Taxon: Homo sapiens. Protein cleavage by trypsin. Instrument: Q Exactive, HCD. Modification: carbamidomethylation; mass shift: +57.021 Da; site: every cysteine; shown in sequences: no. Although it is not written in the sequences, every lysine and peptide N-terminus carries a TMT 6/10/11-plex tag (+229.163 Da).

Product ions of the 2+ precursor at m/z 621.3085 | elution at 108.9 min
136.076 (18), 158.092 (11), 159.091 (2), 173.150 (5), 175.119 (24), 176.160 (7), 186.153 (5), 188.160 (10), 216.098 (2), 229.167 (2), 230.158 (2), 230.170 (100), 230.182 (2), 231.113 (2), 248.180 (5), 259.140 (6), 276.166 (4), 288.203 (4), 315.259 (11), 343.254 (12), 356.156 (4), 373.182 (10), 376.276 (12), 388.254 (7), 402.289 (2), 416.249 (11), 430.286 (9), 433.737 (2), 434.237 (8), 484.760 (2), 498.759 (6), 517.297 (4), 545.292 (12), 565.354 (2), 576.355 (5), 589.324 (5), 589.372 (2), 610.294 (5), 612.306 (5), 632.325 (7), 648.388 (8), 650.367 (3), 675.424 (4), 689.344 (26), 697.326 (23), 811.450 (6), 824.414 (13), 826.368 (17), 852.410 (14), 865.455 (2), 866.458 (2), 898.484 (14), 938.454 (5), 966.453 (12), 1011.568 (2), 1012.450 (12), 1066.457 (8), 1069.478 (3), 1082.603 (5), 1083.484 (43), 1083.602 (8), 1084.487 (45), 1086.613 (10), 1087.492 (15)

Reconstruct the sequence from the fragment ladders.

A precursor at m/z 621.3085 with charge 2+ means a neutral mass of 1240.602 Da.

y ions: C-terminus first, starting mass water plus a proton (19.018):
y1 175.119: +156.101 = R
y2 276.166: +101.047 = T
y(n) 610.294: +334.128 = an unread stretch
y(n) 697.326: +87.032 = S
y(n) 826.368: +129.042 = E
Whole peptide (MH+) minus the last y ion: 415.24 = W with the terminal +229.16

From the N-terminus, the b series, with one proton (1.007) as its origin:
b1 416.249: +415.242 = W with the terminal +229.16
b2 545.292: +129.043 = E
b3 632.325: +87.033 = S
b4 689.344: +57.019 = G
b5 852.410: +163.066 = Y
b6 966.453: +114.043 = N
Subtract the last b ion from the whole peptide (MH+, less water): 257.15 = a mass that would fit R + T

The matching sequence is WESGYNTR, which has a calculated mass of 1240.604 Da.

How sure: confident
Peak annotations: 175.119 y1, 276.166 y2, 610.294 y5, 697.326 y6, 826.368 y7, 416.249 b1, 545.292 b2, 632.325 b3, 689.344 b4, 852.410 b5, 966.453 b6, 158.092 y1-NH3, 259.140 y2-NH3, 373.182 y3-NH3, 388.254 a1, 517.297 a2, 824.414 a5, 938.454 a6, 612.306 parent-H2O^2+, 136.076 imm Y, 159.091 imm W, 230.170 intact tag